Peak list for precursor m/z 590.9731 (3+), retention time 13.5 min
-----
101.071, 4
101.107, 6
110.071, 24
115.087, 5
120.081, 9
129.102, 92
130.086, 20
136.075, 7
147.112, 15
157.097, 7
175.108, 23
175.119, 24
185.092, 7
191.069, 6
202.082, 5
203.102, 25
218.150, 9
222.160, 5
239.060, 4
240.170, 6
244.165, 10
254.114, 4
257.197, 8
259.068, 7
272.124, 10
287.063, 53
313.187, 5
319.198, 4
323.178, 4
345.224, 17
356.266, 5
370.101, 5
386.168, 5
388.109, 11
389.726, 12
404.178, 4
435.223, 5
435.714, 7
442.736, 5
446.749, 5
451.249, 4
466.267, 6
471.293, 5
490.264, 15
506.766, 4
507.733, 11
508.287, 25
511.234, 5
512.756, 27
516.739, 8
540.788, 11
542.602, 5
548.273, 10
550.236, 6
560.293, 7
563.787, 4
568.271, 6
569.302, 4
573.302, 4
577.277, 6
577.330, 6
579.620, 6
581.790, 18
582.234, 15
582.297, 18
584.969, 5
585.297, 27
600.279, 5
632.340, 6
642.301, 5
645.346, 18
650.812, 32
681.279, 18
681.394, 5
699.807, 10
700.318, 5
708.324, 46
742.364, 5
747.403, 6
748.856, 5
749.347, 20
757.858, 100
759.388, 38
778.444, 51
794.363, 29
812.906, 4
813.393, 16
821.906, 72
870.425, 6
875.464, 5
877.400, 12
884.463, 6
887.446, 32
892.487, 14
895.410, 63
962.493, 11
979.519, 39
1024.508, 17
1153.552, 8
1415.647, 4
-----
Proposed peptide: KKVDFEHQNHYGIR
Match probability: 0.99
Calculated mass: 1769.8962 Da; Precursor mass error: +0.7 ppm; Organism: Homo sapiens; Order not fixed by the main ion series: none
What each peak is: imm Q 101.07, a1 101.11, imm H 110.07, imm F 120.08, b2²⁺ 129.10, imm Y 136.08, y1 175.12, b2-NH3 240.17, b2 257.20, y5²⁺ 323.18, y3 345.22, b3 356.27, y7-NH3²⁺ 435.71, b7²⁺ 442.74, b4 471.29, int(KVDF) 490.26, b8²⁺ 506.77, y4 508.29, y8²⁺ 512.76, y13³⁺ 548.27, b9²⁺ 563.79, y9-H2O²⁺ 568.27, y9²⁺ 577.28, precursor-H2O³⁺ 584.97, precursor-NH3³⁺ 585.30, y10-NH3²⁺ 642.30, y5 645.35, y10²⁺ 650.81, y11-NH3²⁺ 699.81, y11²⁺ 708.32, b12²⁺ 742.36, b6 747.40, y12-H2O²⁺ 748.86, y12-NH3²⁺ 749.35, y12²⁺ 757.86, y6 759.39, y13-H2O²⁺ 812.91, y13-NH3²⁺ 813.39, y13²⁺ 821.91, y7-NH3 870.43, b7 884.46, y7 887.45, y8 1024.51, y9 1153.55, y11 1415.65

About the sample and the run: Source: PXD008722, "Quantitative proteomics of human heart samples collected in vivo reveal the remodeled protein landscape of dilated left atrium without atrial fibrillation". The biological source of the sample is Homo sapiens. Sample details: material: right atrium biopsy; clinical group: mitral valve regurgitation; fraction: 9. Proteins were digested with trypsin. The fragmentation method was HCD, and the measurements were made on Q Exactive.